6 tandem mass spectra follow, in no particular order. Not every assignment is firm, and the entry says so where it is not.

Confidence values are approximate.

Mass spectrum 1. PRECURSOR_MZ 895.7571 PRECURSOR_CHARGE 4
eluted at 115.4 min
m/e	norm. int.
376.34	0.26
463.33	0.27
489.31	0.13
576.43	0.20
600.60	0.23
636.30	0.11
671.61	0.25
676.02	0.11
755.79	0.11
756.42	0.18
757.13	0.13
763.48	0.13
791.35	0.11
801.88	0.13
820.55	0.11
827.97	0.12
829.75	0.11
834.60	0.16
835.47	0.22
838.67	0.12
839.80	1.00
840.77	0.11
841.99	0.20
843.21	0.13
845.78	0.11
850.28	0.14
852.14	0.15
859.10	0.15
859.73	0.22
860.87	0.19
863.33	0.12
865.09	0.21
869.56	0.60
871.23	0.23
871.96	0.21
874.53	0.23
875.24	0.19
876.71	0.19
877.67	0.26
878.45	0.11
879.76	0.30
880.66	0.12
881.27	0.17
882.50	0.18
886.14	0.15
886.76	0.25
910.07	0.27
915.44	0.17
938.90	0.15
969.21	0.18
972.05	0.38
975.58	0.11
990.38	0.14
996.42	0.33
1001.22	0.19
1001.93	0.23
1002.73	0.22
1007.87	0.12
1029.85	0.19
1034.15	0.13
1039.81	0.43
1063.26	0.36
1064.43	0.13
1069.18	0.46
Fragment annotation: 376.34 -> y1, 463.33 -> y2, 576.43 -> y3, 600.60 -> b7^2+, 671.61 -> b9^2+, 835.47 -> y5, 869.56 -> b4-NH3, 1001.22 -> b15^2+, 1029.85 -> b16^2+
Match: [TMT6plex]-K[TMT6plex]LVSEAIAAGIFNDLGSGSNIDLC[Carbamidomethyl]VISK[TMT6plex] via the M+1 peak
Match probability: 90%

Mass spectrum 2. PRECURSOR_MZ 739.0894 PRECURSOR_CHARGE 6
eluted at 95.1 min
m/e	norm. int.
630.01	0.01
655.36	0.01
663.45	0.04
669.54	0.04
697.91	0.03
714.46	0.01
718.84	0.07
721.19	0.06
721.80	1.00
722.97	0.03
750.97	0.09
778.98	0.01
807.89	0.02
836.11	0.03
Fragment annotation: no ion series assigned
Match: unidentified

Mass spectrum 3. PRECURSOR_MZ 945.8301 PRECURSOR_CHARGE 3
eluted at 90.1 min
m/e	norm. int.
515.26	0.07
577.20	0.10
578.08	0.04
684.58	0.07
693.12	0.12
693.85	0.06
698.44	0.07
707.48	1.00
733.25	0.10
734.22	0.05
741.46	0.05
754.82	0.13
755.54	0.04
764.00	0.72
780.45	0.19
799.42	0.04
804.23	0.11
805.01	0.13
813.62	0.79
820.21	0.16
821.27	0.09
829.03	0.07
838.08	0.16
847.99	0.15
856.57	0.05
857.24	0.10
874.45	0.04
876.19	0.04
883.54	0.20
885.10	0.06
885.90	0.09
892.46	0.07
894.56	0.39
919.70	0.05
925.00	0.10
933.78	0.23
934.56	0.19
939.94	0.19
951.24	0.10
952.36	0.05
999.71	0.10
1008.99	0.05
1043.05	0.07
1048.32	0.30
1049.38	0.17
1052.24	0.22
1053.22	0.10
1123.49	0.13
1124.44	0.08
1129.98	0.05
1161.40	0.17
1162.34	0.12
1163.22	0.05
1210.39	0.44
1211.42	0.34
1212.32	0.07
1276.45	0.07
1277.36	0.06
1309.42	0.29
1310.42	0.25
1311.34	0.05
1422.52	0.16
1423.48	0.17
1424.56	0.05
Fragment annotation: 515.26 -> b3, 577.20 -> y5, 578.08 -> y5 M+1, 733.25 -> y7, 734.22 -> y7 M+1, 754.82 -> b12-H2O^2+, 764.00 -> b12^2+, 780.45 -> y15^2+, 804.23 -> b13-H2O^2+, 813.62 -> b13^2+, 820.21 -> y8, 821.27 -> y8 M+1, 838.08 -> y16^2+, 847.99 -> b14-H2O^2+, 857.24 -> b14^2+, 876.19 -> b6, 892.46 -> b15^2+, 894.56 -> y17^2+, 933.78 -> b16-H2O^2+, 939.94 -> precursor-H2O^3+, 951.24 -> y9, 952.36 -> y9 M+1, 1048.32 -> b8, 1049.38 -> b8 M+1, 1052.24 -> y10, 1053.22 -> y10 M+1, 1123.49 -> y11, 1124.44 -> y11 M+1, 1129.98 -> b20^2+, 1161.40 -> b9, 1162.34 -> b9 M+1, 1210.39 -> y12, 1276.45 -> b10, 1277.36 -> b10 M+1, 1309.42 -> y13, 1310.42 -> y13 M+1, 1422.52 -> y14, 1423.48 -> y14 M+1
Match: [TMT6plex]-LATPTYGDLN[Deamidated]HLVSATMSGVTTSLR
Match probability: 98%

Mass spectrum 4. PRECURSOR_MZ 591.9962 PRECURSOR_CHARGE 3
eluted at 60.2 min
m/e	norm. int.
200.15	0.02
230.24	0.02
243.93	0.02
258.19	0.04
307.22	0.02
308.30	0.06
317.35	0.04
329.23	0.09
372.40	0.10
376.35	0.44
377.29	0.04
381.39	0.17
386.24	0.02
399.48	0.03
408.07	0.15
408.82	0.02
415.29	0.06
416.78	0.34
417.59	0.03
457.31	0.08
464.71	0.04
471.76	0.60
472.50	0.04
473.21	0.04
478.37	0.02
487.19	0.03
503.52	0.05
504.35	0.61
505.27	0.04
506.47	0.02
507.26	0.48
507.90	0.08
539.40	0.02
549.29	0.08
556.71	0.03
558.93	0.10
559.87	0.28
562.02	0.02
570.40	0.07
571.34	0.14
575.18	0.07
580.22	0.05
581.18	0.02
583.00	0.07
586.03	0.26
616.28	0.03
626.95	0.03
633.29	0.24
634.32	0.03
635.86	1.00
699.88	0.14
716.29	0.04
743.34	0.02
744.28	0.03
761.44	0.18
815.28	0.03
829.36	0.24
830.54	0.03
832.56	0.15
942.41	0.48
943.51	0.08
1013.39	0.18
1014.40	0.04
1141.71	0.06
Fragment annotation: 317.35 -> y3^2+, 376.35 -> y1, 377.29 -> y1 M+1, 381.39 -> y4^2+, 415.29 -> b6^2+, 416.78 -> y5^2+, 471.76 -> b7^2+, 473.21 -> y6^2+, 504.35 -> y2, 505.27 -> y2 M+1, 507.26 -> b8^2+, 571.34 -> b9^2+, 586.03 -> precursor-H2O^3+, 633.29 -> y3, 634.32 -> y3 M+1, 635.86 -> b10^2+, 699.88 -> b11^2+, 716.29 -> b5, 743.34 -> y4-H2O, 761.44 -> y4, 829.36 -> b6, 830.54 -> b6 M+1, 832.56 -> y5, 942.41 -> b7, 943.51 -> b7 M+1, 1013.39 -> b8, 1014.40 -> b8 M+1, 1141.71 -> b9
Match: [TMT6plex]-AENGDLIAQEQK[TMT6plex]
Match probability: 99%

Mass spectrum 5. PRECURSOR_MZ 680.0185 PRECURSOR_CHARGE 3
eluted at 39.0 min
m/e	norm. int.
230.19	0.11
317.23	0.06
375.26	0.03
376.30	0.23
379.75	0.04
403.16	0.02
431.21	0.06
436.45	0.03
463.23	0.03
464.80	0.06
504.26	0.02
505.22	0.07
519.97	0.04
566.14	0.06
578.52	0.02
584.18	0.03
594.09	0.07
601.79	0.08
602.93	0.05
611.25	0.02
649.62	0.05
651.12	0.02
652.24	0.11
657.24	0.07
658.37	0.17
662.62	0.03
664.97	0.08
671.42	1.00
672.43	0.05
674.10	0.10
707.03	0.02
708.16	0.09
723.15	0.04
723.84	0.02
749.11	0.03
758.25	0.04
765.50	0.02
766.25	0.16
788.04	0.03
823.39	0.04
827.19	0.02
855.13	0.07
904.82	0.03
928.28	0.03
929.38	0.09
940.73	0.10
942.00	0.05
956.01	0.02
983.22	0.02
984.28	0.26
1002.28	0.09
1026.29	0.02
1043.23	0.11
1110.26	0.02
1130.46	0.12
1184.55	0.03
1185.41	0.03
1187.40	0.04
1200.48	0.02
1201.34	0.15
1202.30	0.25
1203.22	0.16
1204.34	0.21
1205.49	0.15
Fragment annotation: 376.30 -> y1, 436.45 -> y5^2+, 463.23 -> y2, 464.80 -> y6^2+, 657.24 -> y3, 658.37 -> y9^2+, 674.10 -> precursor-H2O^3+, 766.25 -> y11^2+
Match: [TMT6plex]-YNTDC[Carbamidomethyl]VQGLTH[Carbamidomethyl]SK[TMT6plex]
Match probability: 90%

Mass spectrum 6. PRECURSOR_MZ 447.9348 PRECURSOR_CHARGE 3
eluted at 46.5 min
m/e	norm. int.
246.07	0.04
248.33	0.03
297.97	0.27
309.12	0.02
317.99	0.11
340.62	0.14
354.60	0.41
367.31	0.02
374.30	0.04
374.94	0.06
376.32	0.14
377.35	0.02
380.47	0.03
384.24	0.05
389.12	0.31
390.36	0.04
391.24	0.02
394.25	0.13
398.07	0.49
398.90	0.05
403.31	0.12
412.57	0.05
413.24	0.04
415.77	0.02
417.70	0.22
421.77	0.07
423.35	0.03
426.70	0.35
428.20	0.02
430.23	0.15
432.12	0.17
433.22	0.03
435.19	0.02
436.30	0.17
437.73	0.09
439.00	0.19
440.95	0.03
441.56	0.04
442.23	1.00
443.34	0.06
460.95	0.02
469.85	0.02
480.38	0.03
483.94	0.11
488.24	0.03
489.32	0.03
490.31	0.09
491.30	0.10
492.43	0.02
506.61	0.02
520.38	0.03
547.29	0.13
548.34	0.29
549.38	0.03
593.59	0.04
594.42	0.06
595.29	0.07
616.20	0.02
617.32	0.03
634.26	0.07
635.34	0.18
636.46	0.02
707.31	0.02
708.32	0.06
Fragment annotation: 317.99 -> y4^2+, 354.60 -> b4^2+, 367.31 -> b1, 376.32 -> y1, 377.35 -> y1 M+1, 389.12 -> b5-H2O^2+, 398.07 -> b5^2+, 417.70 -> b6-H2O^2+, 426.70 -> b6^2+, 432.12 -> y6^2+, 442.23 -> precursor-H2O^3+, 480.38 -> b2, 483.94 -> b7^2+, 490.31 -> y2, 547.29 -> y3, 595.29 -> b3, 634.26 -> y4, 708.32 -> b4
Match: [TMT6plex]-HLN[Deamidated]LSGNK[TMT6plex]
Match probability: 90%
Other contenders: [TMT6plex]-HLNLSGN[Deamidated]K[TMT6plex] (10%)
Localization is not certain.

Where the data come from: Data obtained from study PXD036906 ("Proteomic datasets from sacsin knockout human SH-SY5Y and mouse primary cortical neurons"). The sample was obtained from Mus musculus. Proteins were cut into peptides with trypsin. MS2 fragmentation method: CID. Fragment m/z values are accurate only to about 0.5.